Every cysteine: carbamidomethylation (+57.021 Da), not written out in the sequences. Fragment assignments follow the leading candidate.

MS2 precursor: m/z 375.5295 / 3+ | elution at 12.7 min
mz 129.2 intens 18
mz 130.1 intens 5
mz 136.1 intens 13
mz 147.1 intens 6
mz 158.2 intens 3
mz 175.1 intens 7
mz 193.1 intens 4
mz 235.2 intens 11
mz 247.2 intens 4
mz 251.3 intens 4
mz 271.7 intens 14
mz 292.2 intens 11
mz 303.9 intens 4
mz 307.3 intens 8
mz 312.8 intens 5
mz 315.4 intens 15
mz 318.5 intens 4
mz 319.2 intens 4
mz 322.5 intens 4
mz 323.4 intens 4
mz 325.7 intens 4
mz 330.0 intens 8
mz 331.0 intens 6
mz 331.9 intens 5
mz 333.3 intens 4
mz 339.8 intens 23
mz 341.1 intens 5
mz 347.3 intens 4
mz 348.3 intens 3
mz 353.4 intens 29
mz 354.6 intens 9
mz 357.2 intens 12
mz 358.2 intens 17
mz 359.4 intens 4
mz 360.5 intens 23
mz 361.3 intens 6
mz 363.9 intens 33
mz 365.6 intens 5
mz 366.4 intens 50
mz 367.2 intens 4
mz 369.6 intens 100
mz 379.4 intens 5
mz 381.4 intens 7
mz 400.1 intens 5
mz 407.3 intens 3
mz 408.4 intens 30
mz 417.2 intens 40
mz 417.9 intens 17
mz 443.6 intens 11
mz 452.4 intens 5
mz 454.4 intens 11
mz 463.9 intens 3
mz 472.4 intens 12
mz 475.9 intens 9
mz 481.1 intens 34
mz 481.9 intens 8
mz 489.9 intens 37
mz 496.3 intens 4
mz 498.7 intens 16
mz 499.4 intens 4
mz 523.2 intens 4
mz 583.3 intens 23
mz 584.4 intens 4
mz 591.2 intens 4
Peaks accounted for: 147.1 -> y1 +K; 381.4 -> y3 +YA; 496.3 -> y4 +D; 583.3 -> y5 +S; 360.5 -> y6^2+ +H; 417.2 -> y7^2+ +L; 481.1 -> y8^2+ +K; 271.7 -> b4^2+; 454.4 -> b7^2+ +SDY; 489.9 -> b8^2+ +A; 129.2 -> y1-H2O; 363.9 -> b6-H2O^2+; 292.2 -> b2 or y5^2+; 369.6 -> prec-H2O^3+; 136.1 -> immonium Y; 584.4 -> y5 isotope
Top hit: YKLHSDYAK
Confidence in the match: 99%
PTMs: none | Theoretical neutral mass: 1123.5662 Da | Precursor mass error: +0.4 ppm | Bonds covered: 8 of 8 | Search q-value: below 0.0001 | Protein: Uncharacterized protein (NWMN_0958, A0A0H3KFP6) | Protein positions: 135-143 | Observed mass: 1123.567 Da

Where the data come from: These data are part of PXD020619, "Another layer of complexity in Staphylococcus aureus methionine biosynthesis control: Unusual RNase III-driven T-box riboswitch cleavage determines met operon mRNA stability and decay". The biological source of the sample is Staphylococcus aureus subsp. aureus str. Newman. Conditions of this sample: strain: Newman; material: cells; medium: chemically defined medium without methionine; treatment: methionine addition after methionine deprivation; dose: 10 mM methionine; time: 240 min after methionine addition; method: Orbitrap Elite, label-free. Proteolysis was carried out with trypsin. Fragmentation: CID. Low-resolution MS/MS; allow 0.5 m/z on fragment masses.